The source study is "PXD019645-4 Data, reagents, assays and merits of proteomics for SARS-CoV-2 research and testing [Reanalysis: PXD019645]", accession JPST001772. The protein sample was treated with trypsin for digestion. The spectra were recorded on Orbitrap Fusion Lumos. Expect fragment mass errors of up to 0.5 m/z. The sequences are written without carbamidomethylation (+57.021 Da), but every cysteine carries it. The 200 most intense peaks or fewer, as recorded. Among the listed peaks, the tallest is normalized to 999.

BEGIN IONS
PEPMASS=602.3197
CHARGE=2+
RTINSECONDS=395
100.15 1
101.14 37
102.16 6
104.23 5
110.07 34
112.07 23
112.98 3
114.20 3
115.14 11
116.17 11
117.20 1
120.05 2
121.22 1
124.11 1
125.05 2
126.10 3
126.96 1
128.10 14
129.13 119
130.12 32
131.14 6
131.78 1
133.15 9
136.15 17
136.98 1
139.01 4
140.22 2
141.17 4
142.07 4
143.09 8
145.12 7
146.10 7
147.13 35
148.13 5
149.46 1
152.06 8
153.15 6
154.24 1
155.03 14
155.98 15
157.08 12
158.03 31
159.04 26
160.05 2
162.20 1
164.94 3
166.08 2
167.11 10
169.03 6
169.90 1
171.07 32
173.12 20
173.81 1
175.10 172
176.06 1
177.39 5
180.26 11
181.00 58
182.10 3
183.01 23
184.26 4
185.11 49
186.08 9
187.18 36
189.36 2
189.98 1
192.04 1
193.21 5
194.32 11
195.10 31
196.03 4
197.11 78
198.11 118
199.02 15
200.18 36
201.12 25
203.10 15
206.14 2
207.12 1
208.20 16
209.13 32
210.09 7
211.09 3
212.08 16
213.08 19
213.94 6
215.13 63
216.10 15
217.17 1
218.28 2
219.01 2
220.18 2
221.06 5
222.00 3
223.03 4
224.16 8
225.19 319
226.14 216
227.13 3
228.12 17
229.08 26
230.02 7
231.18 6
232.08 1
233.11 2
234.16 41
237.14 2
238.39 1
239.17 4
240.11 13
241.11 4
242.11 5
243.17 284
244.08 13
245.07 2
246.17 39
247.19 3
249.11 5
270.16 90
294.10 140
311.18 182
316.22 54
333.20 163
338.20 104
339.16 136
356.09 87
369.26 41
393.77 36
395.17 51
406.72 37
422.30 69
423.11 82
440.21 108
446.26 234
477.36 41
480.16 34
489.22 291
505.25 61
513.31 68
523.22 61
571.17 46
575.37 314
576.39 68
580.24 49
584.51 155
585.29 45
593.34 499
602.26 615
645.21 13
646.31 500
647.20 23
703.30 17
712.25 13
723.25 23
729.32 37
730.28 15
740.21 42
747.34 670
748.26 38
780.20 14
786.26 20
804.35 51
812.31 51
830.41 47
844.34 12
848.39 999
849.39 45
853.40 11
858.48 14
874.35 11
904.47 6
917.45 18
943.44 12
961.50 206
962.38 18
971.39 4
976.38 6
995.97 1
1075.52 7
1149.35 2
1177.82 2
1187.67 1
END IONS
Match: QNITTAEISAR
Confidence: secure
Calculated monoisotopic mass: 1202.6255 Da
Error: -0.6 ppm
Matched intensity: 56%
Cleavages seen: 9 of 10
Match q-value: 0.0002
Explained peaks:
101.14: a1
158.03: y1-17
175.10: y1
215.13: a2
225.19: b2-18
229.08: y2-17
243.17: b2
246.17: y2
316.22: y3-17
333.20: y3
338.20: b3-18
339.16: b3-17
356.09: b3
440.21: b4-17
446.26: y4
575.37: y5
576.39: y5 isotope
593.34: precursor-18^2
646.31: y6
647.20: y6 isotope
729.32: y7-18
730.28: y7-18 isotope
747.34: y7
748.26: y7 isotope
830.41: y8-18
848.39: y8
849.39: y8 isotope
961.50: y9
962.38: y9 isotope